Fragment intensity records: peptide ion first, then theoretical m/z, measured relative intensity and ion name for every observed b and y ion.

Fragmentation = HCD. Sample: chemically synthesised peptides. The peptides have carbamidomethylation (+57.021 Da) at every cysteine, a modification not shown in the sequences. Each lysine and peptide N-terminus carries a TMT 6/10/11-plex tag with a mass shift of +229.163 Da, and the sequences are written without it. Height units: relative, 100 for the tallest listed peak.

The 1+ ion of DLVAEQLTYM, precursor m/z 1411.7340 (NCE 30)
<peaks>
313.122 / 1 y(2)
345.197 / 22 b(1)
458.281 / 35 b(2)
557.350 / 78 b(3)
628.387 / 52 b(4)
655.312 / 1 y(5)
757.429 / 73 b(5)
885.488 / 100 b(6)
998.572 / 84 b(7)
1099.620 / 56 b(8)
1262.683 / 15 b(9)
</peaks>

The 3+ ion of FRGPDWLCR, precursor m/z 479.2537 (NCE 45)
<peaks>
175.119 / 69 y(1)
267.173 / 17 b(2)(2+)
295.684 / 5 b(3)(2+)
335.150 / 26 y(2)
344.211 / 5 b(4)(2+)
377.239 / 21 b(1)
401.724 / 100 b(5)(2+)
448.234 / 27 y(3)
494.764 / 5 b(6)(2+)
551.306 / 1 b(7)(2+)
634.313 / 46 y(4)
687.414 / 3 b(4)
749.340 / 11 y(5)
802.441 / 12 b(5)
846.393 / 4 y(6)
903.414 / 10 y(7)
988.520 / 2 b(6)
</peaks>

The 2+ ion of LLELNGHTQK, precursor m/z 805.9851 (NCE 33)
<peaks>
343.254 / 37 b(1)
376.276 / 100 y(1)
456.338 / 26 b(2)
504.334 / 15 y(2)
585.381 / 52 b(3)
605.382 / 33 y(3)
698.465 / 24 b(4)
799.462 / 19 y(5)
812.508 / 31 b(5)
869.529 / 19 b(6)
913.505 / 35 y(6)
1006.588 / 24 b(7)
1026.589 / 30 y(7)
1155.632 / 16 y(8)
1235.695 / 25 b(9)
1268.716 / 16 y(9)
</peaks>

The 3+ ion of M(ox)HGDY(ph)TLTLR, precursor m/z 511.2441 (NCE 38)
<peaks>
175.119 / 79 y(1)
257.636 / 31 b(2)(2+)
286.147 / 15 b(3)(2+)
288.203 / 36 y(2)
343.660 / 42 b(4)(2+)
377.206 / 29 b(1)
389.251 / 100 y(3)
465.175 / 30 b(5)(2+)
502.335 / 91 y(4)
509.734 / 13 y(8)(2+)
514.265 / 17 b(2)
515.699 / 10 b(6)(2+)
578.263 / 21 y(9)(2+)
603.382 / 78 y(5)
846.412 / 42 y(6)
961.439 / 21 y(7)
1018.461 / 23 y(8)
</peaks>

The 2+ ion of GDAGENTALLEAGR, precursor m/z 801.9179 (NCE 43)
<peaks>
175.119 / 65 y(1)
232.140 / 18 y(2)
287.192 / 19 b(1)
303.178 / 93 y(3)
402.219 / 100 b(2)
432.220 / 17 y(4)
473.256 / 24 b(3)
530.277 / 33 b(4)
545.304 / 15 y(5)
659.320 / 52 b(5)
729.425 / 16 y(7)
773.363 / 40 b(6)
874.410 / 32 b(7)
944.516 / 19 y(9)
945.448 / 52 b(8)
1058.532 / 21 b(9)
1073.559 / 3 y(10)
1130.580 / 10 y(11)
1171.616 / 3 b(10)
1201.617 / 42 y(12)
1300.658 / 4 b(11)
1316.644 / 3 y(13)
</peaks>

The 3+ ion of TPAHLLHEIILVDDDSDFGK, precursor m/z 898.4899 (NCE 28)
<peaks>
318.687 / 4 b(4)(2+)
331.218 / 7 b(1)
375.229 / 5 b(5)(2+)
376.276 / 6 y(1)
431.771 / 5 b(6)(2+)
433.297 / 13 y(2)
499.308 / 1 b(3)
500.301 / 19 b(7)(2+)
564.822 / 81 b(8)(2+)
580.366 / 18 y(3)
621.364 / 88 b(9)(2+)
636.367 / 5 b(4)
677.906 / 100 b(10)(2+)
695.393 / 6 y(4)
734.448 / 65 b(11)(2+)
749.451 / 8 b(5)
782.425 / 15 y(5)
783.417 / 6 y(12)(2+)
783.982 / 20 b(12)(2+)
841.496 / 17 b(13)(2+)
862.535 / 16 b(6)
897.452 / 11 y(6)
899.009 / 29 b(14)(2+)
916.467 / 6 y(14)(2+)
956.523 / 10 b(15)(2+)
1000.039 / 3 b(16)(2+)
1012.478 / 13 y(7)
1057.552 / 9 b(17)(2+)
1127.505 / 38 y(8)
1131.086 / 2 b(18)(2+)
1226.574 / 29 y(9)
1339.658 / 21 y(10)
1452.742 / 12 y(11)
1565.826 / 4 y(12)
</peaks>

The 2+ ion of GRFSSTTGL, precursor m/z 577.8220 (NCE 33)
<peaks>
132.102 / 31 y(1)
189.123 / 77 y(2)
287.192 / 2 b(1)
290.171 / 38 y(3)
339.200 / 17 b(4)(2+)
382.716 / 17 b(5)(2+)
391.219 / 5 y(4)
433.240 / 28 b(6)(2+)
478.251 / 1 y(5)
483.764 / 73 b(7)(2+)
512.275 / 100 b(8)(2+)
565.283 / 1 y(6)
590.361 / 2 b(3)
677.393 / 2 b(4)
712.351 / 1 y(7)
764.425 / 3 b(5)
865.473 / 7 b(6)
868.452 / 1 y(8)
966.521 / 5 b(7)
1023.542 / 6 b(8)
</peaks>

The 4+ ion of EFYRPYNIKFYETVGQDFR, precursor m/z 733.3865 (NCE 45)
<peaks>
175.119 / 46 y(1)
283.140 / 10 y(4)(2+)
322.187 / 100 y(2)
359.213 / 18 b(1)
413.226 / 5 b(4)(2+)
437.214 / 3 y(3)
506.281 / 21 b(2)
543.284 / 2 b(6)(2+)
600.306 / 4 b(7)(2+)
606.343 / 3 b(10)(3+)
622.294 / 9 y(5)
656.848 / 3 b(8)(2+)
660.698 / 2 b(11)(3+)
669.345 / 10 b(3)
670.349 / 5 y(14)(3+)
703.712 / 5 b(12)(3+)
721.363 / 6 y(6)
737.394 / 2 b(13)(3+)
809.925 / 2 y(11)(2+)
822.410 / 10 y(7)
825.446 / 3 b(4)
835.477 / 2 b(9)(2+)
951.453 / 5 y(8)
1053.547 / 3 y(15)(2+)
1114.516 / 5 y(9)
1199.605 / 4 b(7)
1261.585 / 5 y(10)
1312.689 / 3 b(8)
</peaks>

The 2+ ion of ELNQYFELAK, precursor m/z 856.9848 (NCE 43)
<peaks>
359.213 / 100 b(1)
376.276 / 43 y(1)
447.313 / 30 y(2)
472.297 / 28 b(2)
560.397 / 19 y(3)
586.340 / 30 b(3)
689.440 / 10 y(4)
714.398 / 29 b(4)
836.508 / 10 y(5)
877.462 / 16 b(5)
999.571 / 5 y(6)
1024.530 / 8 b(6)
1127.630 / 2 y(7)
1153.573 / 12 b(7)
1241.673 / 2 y(8)
1266.657 / 3 b(8)
1337.694 / 1 b(9)
1354.757 / 1 y(9)
</peaks>

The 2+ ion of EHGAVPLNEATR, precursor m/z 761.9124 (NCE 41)
<peaks>
175.119 / 80 y(1)
276.167 / 11 y(2)
347.204 / 30 y(3)
359.213 / 78 b(1)
410.729 / 6 b(6)(2+)
476.246 / 7 y(4)
496.272 / 25 b(2)
553.293 / 42 b(3)
582.810 / 5 y(11)(2+)
590.289 / 9 y(5)
624.330 / 100 b(4)
723.399 / 65 b(5)
800.426 / 70 y(7)
899.495 / 11 y(8)
970.532 / 11 y(9)
1027.553 / 52 y(10)
1164.612 / 36 y(11)
</peaks>

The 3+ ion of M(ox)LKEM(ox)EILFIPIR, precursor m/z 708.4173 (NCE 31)
<peaks>
175.119 / 100 y(1)
377.206 / 14 b(1)
385.256 / 36 y(3)
424.277 / 14 b(3)(2+)
488.799 / 29 b(4)(2+)
490.290 / 5 b(2)
498.340 / 16 y(4)
562.316 / 11 b(5)(2+)
626.838 / 34 b(6)(2+)
645.408 / 37 y(5)
683.380 / 35 b(7)(2+)
739.922 / 52 b(8)(2+)
758.492 / 44 y(6)
813.456 / 75 b(9)(2+)
817.481 / 14 y(11)(2+)
869.998 / 68 b(10)(2+)
871.576 / 33 y(7)
874.023 / 23 y(12)(2+)
918.524 / 4 b(11)(2+)
975.066 / 17 b(12)(2+)
976.590 / 6 b(4)
1000.619 / 16 y(8)
1147.654 / 9 y(9)
1276.697 / 5 y(10)
</peaks>